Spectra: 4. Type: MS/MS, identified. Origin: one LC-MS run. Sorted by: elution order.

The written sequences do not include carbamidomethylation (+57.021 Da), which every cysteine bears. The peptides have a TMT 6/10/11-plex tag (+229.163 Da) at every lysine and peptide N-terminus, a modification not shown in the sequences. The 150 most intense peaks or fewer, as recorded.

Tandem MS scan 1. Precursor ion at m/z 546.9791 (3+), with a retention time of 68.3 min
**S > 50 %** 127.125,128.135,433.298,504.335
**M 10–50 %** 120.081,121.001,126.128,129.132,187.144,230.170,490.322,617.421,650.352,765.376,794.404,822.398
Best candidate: LFCN[Deamidated]GVTLAGK (90%)
Molecular formula: C68[13C]8H125N15[15N]2O20S; Monoisotopic mass: 1637.9217 Da; Bond coverage: 7 of 10; Precursor neutral mass: 1637.915 Da
What each peak is:
- 433.298: y2
- 504.335: y3
- 617.421: y4
- 490.322: b2
- 650.352: b3
- 765.376: b4
- 822.398: b5
- 794.404: a5
- 120.081: imm(F)
- 230.170: intact tag
- 126.128: reporter ion
- 127.125: reporter ion
- 128.135: reporter ion
- 129.132: reporter ion

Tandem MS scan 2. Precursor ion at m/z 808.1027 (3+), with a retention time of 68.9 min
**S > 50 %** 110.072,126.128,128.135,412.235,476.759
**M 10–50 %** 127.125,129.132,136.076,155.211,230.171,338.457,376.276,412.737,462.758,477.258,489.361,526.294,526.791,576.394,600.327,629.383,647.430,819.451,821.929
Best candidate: AIAGSHGEVFYEDAVASLK (90%)
Molecular formula: C104[13C]8H174N24[15N]2O33; Monoisotopic mass: 2421.2946 Da; Bond coverage: 8 of 18; Precursor neutral mass: 2421.286 Da
What each peak is:
- 376.276: y1
- 489.361: y2
- 576.394: y3
- 647.430: y4
- 629.383: b5
- 412.235: b7(2+)
- 476.759: b8(2+)
- 526.294: b9(2+)
- 110.072: imm(H)
- 136.076: imm(Y)
- 230.171: intact tag
- 126.128: reporter ion
- 127.125: reporter ion
- 128.135: reporter ion
- 129.132: reporter ion
- 412.737: b7(2+)+i
- 477.258: b8(2+)+i
- 526.791: b9(2+)+i

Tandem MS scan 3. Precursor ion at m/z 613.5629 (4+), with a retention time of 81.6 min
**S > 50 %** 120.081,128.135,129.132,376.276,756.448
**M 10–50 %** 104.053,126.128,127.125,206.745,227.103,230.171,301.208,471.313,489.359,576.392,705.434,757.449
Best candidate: AIGIGDMFDQPEENESLK (90%)
Molecular formula: C101[13C]8H173N23[15N]2O36S; Monoisotopic mass: 2450.2405 Da; Bond coverage: 7 of 17; Precursor neutral mass: 2450.222 Da
What each peak is:
- 376.276: y1
- 489.359: y2
- 576.392: y3
- 705.434: y4
- 301.208: b1
- 471.313: b3
- 756.448: b6
- 227.103: int PE
- 104.053: imm(M)
- 120.081: imm(F)
- 230.171: intact tag
- 126.128: reporter ion
- 127.125: reporter ion
- 128.135: reporter ion
- 129.132: reporter ion
- 757.449: b6+i

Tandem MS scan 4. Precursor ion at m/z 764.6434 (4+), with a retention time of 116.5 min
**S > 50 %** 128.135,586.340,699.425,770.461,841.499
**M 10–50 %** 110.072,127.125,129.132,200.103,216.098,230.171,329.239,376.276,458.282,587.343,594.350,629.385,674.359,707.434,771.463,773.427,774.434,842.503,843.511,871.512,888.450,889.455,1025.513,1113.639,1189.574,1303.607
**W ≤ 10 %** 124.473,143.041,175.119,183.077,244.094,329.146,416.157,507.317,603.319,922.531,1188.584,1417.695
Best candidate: VEQIAAIAQELNELDYHDVASVNQR via the M+1 peak (90%); VEQIAAIAQELN[Deamidated]ELDYHDVASVNQR (5%)
Deamidation and a 13C precursor both add about 1 Da.
Molecular formula: C129[13C]4H213N36[15N]O45; Monoisotopic mass: 3053.5621 Da; Bond coverage: 14 of 24; Precursor neutral mass: 3054.544 Da (M+1 peak)
What each peak is under the best match:
- 175.119: y1
- 603.319: y5
- 674.359: y6
- 773.427: y7
- 888.450: y8
- 1025.513: y9
- 1188.584: y10
- 1303.607: y11
- 329.239: b1
- 458.282: b2
- 586.340: b3
- 699.425: b4
- 770.461: b5
- 841.499: b6
- 200.103: int AQ
- 216.098: int NE-CO
- 244.094: int NE
- 329.146: int AQE
- 416.157: int DYH
- 110.072: imm(H)
- 230.171: intact tag
- 127.125: reporter ion
- 128.135: reporter ion
- 129.132: reporter ion
- 587.343: b3+i
- 771.463: b5+i
- 774.434: y7+i
- 842.503: b6+i
- 843.511: b6+2i
- 889.455: y8+i

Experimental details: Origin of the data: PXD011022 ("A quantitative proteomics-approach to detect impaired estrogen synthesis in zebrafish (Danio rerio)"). The sample derives from Danio rerio. Tissue homogenized in urea/thiourea/CHAPS/TEAB; TCEP reduction, iodoacetamide alkylation, overnight trypsin digestion; TMT-6plex labelling and pooling; nanoLC gradient 5–95% acetonitrile, data-dependent acquisition on Q Exactive. Conditions of this sample: material: liver; time: 21 days exposure. Protease used: trypsin. The instrument in this experiment was Q Exactive.